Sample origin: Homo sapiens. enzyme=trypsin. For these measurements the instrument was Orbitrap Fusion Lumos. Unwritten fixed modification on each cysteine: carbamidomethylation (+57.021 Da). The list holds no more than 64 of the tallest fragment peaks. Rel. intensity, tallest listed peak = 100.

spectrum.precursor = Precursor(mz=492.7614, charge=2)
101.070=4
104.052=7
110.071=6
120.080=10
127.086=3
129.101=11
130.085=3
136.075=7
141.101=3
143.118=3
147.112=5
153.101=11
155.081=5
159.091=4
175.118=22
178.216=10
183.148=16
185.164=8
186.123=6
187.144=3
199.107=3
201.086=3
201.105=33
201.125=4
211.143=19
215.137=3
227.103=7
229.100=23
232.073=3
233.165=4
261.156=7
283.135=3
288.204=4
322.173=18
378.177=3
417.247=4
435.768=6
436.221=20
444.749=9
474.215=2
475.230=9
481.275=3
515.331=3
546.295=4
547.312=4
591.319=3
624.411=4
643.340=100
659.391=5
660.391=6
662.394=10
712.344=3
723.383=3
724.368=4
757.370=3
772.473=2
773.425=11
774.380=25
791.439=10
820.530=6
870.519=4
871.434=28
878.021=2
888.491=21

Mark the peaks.
| m/z | ion |
|---|---|
| 104.052 | Imm-M |
| 175.118 | y1 |
| 183.148 | a2 |
| 199.107 | PE-CO internal |
| 201.105 | PM-CO internal |
| 211.143 | b2 |
| 227.103 | PE internal |
| 229.100 | PM internal |
| 322.173 | y5++ |
| 417.247 | y3 |
| 436.221 | y7++ |
| 643.340 | y5 |
| 774.380 | y6 |
| 871.434 | y7 |

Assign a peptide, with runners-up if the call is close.
* IPMPELER (almost certain, 99%)

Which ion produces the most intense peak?
m/z 643.340 is y5: the last 5 residues (PELER), charge 1+.